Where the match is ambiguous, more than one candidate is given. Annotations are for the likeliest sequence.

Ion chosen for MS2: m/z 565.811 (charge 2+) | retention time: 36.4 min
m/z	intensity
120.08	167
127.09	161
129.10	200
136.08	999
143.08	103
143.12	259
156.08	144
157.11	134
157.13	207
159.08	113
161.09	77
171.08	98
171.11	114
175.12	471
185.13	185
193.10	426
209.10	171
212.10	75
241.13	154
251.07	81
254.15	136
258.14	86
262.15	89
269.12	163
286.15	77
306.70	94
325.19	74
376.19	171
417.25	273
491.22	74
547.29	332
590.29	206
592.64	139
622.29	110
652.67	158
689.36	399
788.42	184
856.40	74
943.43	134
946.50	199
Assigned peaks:
  157.11 y1-18
  157.13 a2
  175.12 y1
  185.13 b2
  254.15 b3-18
  258.14 internal SAV
  262.15 y2
  325.19 b4-18
  376.19 y3
  491.22 y4
  590.29 y5
  689.36 y6
  788.42 y7
  946.50 y9
Top candidate: LASAVVVDNSR
Confidence: very strong
Modified residues: none | Elemental formula: C47H83N15O17 | Monoisotopic mass: 1129.6091 Da | Explained intensity: 35% | Cleavages seen: 8 of 10 | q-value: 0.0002 | Protein: Armadillo repeat-containing protein 2 (PTSG_04795, F2U9Q3) | Species: Salpingoeca rosetta | Precursor neutral mass: 1129.607 Da

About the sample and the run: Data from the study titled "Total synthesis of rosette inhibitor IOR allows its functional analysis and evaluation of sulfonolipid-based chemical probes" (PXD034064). enzyme=trypsin.